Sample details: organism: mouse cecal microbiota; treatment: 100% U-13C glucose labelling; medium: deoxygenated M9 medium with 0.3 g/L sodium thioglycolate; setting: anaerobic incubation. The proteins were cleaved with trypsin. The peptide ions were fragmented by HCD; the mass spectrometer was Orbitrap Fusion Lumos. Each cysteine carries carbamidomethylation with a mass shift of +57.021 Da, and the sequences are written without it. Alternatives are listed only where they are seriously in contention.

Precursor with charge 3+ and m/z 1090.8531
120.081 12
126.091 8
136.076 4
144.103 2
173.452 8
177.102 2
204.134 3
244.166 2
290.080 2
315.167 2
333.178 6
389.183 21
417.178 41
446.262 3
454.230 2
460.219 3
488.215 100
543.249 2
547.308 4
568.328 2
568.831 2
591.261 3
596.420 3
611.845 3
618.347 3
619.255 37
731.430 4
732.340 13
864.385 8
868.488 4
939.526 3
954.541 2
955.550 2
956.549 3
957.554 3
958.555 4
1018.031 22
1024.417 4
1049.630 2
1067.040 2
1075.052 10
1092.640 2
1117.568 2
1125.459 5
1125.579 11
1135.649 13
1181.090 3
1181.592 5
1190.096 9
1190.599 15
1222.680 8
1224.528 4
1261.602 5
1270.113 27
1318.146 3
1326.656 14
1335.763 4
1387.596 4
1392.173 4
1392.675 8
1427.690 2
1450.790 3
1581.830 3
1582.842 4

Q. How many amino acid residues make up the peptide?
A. 30 residues long.

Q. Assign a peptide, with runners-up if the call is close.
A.
- [Gln->pyro-Glu]-QTGFAMLCETNPQEVMDLSPVAHLATIEGK | 0.99

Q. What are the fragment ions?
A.
488.215  b5
417.178  b4
619.255  b6
1270.113  y23^2+
1018.031  y19^2+
389.183  a4
1190.599  y22^2+ isotope
1326.656  y24^2+
732.340  b7
1135.649  y11
120.081  imm. F
1125.579  y21^2+
1075.052  y20^2+
1190.096  y22^2+
1392.675  y25^2+ isotope
1222.680  y12
333.178  y3
1261.602  y23-NH3^2+
1181.592  y22-NH3^2+
731.430  y7
547.308  y5
1392.173  y25^2+
868.488  y8
1335.763  y13
1582.842  y15 isotope
1318.146  y24-NH3^2+
939.526  y9
1581.830  y15
460.219  a5
611.845  y12^2+
591.261  a6
1450.790  y14
446.262  y4
618.347  y6
204.134  y2
1181.090  y22-H2O^2+
454.230  internal-PQEV
568.831  y11^2+ isotope
290.080  internal-CE
315.167  y3-H2O
568.328  y11^2+
1427.690  y26^2+